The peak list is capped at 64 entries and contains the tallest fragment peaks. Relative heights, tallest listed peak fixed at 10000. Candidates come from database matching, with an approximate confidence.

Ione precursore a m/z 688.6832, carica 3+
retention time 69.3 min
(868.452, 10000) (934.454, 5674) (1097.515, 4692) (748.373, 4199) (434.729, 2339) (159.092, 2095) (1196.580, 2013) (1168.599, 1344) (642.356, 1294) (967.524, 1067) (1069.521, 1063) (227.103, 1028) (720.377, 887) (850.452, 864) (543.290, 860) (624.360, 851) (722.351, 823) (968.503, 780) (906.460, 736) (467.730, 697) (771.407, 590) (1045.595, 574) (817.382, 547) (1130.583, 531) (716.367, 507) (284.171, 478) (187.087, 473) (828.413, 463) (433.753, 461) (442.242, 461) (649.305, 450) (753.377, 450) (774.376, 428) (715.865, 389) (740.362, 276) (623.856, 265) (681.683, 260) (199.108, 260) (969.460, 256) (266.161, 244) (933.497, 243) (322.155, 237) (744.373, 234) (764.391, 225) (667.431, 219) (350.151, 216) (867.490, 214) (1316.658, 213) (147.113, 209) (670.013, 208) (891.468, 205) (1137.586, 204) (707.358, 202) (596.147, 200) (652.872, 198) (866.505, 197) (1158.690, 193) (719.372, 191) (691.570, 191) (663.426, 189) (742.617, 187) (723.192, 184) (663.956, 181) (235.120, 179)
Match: (carb)-NRTFSVWYVPEVTGTHK (99%)
Molecular formula: C94H138N26O27
Error: +2.6 ppm
Share of listed intensity explained: 74%
Backbone bonds with an ion: 10 of 16
Measured neutral mass: 2063.028 Da
Matched peaks: y_8 868.452, b_7 934.454, b_8 1097.515, b_6 748.373, y_8^2+ 434.729, imm W 159.092, b_9 1196.580, y_6 642.356, y_9 967.524, a_8 1069.521, int. PE 227.103, a_6 720.377, y_5 543.290, a_7 906.460, b_7^2+ 467.730, y_10 1130.583, y_2 284.171, y_4 442.242, b_5 649.305, int. PE-28 199.108, y_2-18 266.161, int. WY-28 322.155, int. WY 350.151, y_11 1316.658, y_1 147.113

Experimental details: The sample originates from Homo sapiens. The sample: strain: U2OS; treatment: hydroxyurea; time: 2 h; extract: His10-SUMO-2 conjugate purification (denaturing). Proteolytic enzyme: trypsin. For these spectra the fragmentation method was HCD.